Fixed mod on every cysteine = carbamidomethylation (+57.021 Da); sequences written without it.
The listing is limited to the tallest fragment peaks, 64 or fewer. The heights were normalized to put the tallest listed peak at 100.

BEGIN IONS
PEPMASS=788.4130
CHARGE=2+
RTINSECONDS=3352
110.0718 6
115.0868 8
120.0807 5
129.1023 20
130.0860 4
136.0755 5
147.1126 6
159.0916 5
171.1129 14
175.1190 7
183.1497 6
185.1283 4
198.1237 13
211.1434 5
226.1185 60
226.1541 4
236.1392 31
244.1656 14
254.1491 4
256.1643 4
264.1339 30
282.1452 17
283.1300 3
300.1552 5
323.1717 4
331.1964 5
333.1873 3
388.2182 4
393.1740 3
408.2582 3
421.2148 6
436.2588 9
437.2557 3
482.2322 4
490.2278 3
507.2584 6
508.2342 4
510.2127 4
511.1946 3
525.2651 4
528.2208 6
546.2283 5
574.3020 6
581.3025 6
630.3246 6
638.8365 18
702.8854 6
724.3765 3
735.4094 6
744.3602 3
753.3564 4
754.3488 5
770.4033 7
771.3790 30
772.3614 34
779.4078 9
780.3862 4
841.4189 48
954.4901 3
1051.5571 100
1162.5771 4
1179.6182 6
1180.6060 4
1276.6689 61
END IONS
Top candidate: [Acetyl]-EKPQPIPYVYGSR
Assignment confidence: 85%
Other contenders: something unlisted, 15%
Molecular formula: C73H110N18O21; Bond coverage: 10 of 12; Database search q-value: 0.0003; Residues the ladder does not order: Y10-S12
Annotation: 136.08: immonium Y, 175.12: y1, 183.15: int PI-CO, 198.12: int PQ-CO, 211.14: int PI, 226.12: int PQ, 226.15: int KP, 282.15: b2-H2O, 283.13: b2-NH3, 300.16: b2, 323.17: int PQP, 421.21: y7++, 482.23: y4, 507.26: b4-H2O, 508.23: b4-NH3, 525.27: b4, 581.30: y5, 630.32: y11-NH3++, 638.84: y11++, 702.89: y12++, 735.41: b6, 744.36: y6, 779.41: precursor-H2O++, 841.42: y7, 954.49: y8, 1051.56: y9, 1162.58: y10-NH3, 1179.62: y10, 1276.67: y11

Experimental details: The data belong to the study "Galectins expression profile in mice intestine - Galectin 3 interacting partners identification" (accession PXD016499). Sample organism: Mus musculus. Experimental condition: strain: C57BL/6; material: jejunum enterocytes. Proteolysis: trypsin. How were the ions fragmented? By HCD.